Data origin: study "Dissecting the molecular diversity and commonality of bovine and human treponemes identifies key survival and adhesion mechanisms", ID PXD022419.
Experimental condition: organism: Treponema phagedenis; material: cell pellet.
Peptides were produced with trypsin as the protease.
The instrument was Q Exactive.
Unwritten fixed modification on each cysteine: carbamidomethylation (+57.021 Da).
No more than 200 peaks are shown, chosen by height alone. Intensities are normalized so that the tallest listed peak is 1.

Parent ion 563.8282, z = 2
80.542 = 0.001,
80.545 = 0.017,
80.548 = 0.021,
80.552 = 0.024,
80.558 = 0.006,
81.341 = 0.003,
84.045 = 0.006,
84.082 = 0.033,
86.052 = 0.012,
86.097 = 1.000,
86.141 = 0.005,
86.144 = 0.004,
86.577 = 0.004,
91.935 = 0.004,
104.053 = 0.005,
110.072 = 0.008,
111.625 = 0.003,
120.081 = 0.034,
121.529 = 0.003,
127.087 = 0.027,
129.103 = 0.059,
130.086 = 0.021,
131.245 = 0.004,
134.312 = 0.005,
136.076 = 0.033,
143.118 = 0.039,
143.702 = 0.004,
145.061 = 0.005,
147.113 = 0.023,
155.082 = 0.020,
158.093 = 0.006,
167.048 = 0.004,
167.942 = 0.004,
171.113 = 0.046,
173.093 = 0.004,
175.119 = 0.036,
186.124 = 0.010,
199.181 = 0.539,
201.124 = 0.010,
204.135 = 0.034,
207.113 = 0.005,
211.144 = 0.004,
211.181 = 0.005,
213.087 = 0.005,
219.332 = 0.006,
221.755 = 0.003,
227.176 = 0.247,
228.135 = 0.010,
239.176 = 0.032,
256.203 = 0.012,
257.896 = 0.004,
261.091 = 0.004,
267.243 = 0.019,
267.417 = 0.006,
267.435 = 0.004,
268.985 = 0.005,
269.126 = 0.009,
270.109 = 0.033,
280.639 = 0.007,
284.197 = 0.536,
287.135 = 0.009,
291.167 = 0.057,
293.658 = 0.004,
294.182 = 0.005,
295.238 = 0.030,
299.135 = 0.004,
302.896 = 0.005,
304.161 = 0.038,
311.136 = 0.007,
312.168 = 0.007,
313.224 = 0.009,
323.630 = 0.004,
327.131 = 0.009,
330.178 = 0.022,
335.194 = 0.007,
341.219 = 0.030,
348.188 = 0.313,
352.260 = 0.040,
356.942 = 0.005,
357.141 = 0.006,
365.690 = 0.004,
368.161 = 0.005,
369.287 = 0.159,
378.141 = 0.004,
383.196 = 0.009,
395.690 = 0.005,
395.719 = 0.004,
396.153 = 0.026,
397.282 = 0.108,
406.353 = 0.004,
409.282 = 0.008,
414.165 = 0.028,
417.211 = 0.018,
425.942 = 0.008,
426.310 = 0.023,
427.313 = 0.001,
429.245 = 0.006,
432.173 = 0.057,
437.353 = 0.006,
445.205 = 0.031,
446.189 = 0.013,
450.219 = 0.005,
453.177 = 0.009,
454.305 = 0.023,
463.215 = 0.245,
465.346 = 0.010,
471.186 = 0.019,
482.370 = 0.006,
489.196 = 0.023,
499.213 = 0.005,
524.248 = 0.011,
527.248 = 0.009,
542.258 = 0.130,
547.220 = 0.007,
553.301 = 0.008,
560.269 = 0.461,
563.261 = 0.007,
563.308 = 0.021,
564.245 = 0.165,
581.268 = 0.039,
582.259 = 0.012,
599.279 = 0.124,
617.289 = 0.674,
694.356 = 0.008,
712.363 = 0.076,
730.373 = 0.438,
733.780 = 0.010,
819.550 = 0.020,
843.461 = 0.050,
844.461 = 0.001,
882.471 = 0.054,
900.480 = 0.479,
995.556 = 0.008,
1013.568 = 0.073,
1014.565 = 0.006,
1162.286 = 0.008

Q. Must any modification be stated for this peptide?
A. Affirmative: deamidation on N8.

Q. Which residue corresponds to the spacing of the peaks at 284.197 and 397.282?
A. The distance between the peaks is 113.085, which fits the residue mass of leucine or isoleucine (L/I), 113.084.

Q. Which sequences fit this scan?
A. ILGLLGPN(deam)GSGK, almost certain, 99%

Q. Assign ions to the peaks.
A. K-NH3 immonium (84.082) | L/I immonium (86.097) | internal GP-CO (127.087) | y1-H2O (129.103) | y1-NH3 (130.086) | internal LG-CO (143.118) | internal GS (145.061) | y1 (147.113) | internal GP (155.082) | internal LG (171.113) | y2-H2O (186.124) | a2 (199.181) | y2 (204.135) | internal PN(deam) (213.087) | b2 (227.176) | a3 (256.203) | internal GPN(deam) (270.109) | y6++ (280.639) | b3 (284.197) | y3 (291.167) | internal GPN(deam)G (327.131) | y4-H2O (330.178) | internal GLLG (341.219) | y4 (348.188) | internal PN(deam)GS (357.141) | y8++ (365.690) | a4 (369.287) | internal LGPN(deam) (383.196) | b4 (397.282) | internal PN(deam)GSG (414.165) | y5-H2O (445.205) | y5-NH3 (446.189) | y5 (463.215) | y6-H2O (542.258) | y6 (560.269) | y7-H2O (599.279) | y7 (617.289) | y8-H2O (712.363) | y8 (730.373) | y9 (843.461) | y9 13C (844.461) | y10-H2O (882.471) | y10 (900.480) | y11-H2O (995.556) | y11 (1013.568) | y11 13C (1014.565)